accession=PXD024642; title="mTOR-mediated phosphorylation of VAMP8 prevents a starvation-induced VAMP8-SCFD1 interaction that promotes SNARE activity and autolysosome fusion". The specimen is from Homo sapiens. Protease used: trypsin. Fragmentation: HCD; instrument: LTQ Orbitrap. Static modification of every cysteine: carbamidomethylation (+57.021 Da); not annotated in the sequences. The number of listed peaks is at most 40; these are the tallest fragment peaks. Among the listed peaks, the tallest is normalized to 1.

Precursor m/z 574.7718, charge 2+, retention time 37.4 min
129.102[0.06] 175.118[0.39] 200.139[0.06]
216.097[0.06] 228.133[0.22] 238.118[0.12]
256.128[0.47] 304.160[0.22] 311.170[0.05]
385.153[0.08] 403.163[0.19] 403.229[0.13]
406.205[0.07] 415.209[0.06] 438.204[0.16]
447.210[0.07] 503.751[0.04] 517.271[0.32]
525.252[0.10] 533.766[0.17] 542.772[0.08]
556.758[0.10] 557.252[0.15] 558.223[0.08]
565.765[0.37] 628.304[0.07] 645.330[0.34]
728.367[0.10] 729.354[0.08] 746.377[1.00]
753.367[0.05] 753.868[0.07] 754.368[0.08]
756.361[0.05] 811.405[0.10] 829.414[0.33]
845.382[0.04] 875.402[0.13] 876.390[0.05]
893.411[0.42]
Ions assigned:
- y1 +R, 175.12
- y2 +E, 304.16
- y3 +V, 403.23
- y4 +N, 517.27
- y5 +Q, 645.33
- y6 +T, 746.38
- y7 +M[+15.9949], 893.41
- y7++, 447.21
- y8++ +I, 503.75
- b2 +[+27.9949]-NI, 256.13
- b3 +M[+15.9949], 403.16
- b7, 845.38
- y5-NH3, 628.30
- y6-H2O, 728.37
- y6-NH3, 729.35
- y7-CH4SO, 829.41
- y7-H2O, 875.40
- y7-NH3, 876.39
- y7-CH4SO++, 415.21
- y7-H2O++, 438.20
- b2-H2O, 238.12
- b3-H2O, 385.15
- a2, 228.13
- prec-CH4SO++, 542.77
- prec-H2O++, 565.77
Best match: [+27.9949]-NIM[+15.9949]TQNVER - moderate
Measured neutral mass: 1147.529 Da